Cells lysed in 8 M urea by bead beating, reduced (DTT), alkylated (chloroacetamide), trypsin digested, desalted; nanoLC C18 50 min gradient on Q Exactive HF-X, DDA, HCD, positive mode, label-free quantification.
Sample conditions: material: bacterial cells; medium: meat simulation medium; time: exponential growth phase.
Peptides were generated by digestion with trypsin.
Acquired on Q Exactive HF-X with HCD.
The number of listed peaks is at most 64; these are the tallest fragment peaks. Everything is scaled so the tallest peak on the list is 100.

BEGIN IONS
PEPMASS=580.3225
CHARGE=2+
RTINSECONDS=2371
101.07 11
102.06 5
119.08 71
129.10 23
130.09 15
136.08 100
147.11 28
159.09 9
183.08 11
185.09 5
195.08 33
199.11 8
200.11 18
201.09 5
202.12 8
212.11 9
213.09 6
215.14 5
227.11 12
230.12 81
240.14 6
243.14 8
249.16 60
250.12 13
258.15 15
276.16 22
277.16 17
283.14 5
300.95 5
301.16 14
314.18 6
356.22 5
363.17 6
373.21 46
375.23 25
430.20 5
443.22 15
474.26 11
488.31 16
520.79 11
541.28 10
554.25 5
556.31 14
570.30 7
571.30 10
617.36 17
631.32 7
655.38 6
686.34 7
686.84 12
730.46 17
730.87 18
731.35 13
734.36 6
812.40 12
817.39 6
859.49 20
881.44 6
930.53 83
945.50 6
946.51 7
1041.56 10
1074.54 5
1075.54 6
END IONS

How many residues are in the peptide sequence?
Peptide length = 10 residues.

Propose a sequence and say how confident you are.
  TQAEIEIVEK (confidence 99%)

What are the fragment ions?
101.07 [Q immonium] | 102.06 [E immonium] | 129.10 [y1-H2O] | 130.09 [y1-NH3] | 147.11 [y1] | 202.12 [a2] | 212.11 [b2-H2O] | 213.09 [b2-NH3] | 230.12 [b2] | 258.15 [y2-H2O] | 276.16 [y2] | 283.14 [b3-H2O] | 301.16 [b3] | 314.18 [internal-AEI] | 356.22 [internal-IEI] | 375.23 [y3] | 430.20 [b4] | 443.22 [internal-AEIE] | 488.31 [y4] | 520.79 [y9-H2O²⁺] | 617.36 [y5] | 859.49 [y7] | 930.53 [y8] | 1041.56 [y9-NH3]

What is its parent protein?
GatB/YqeY domain-containing protein (RAK27_04880, A0AAW9JQW5, Carnobacterium maltaromaticum), residues 79 to 88.

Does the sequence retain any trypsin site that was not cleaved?
The peptide contains none.

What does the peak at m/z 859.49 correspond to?
m/z 859.49 is identified as y7, representing the last 7 residues (EIEIVEK), charge 1+.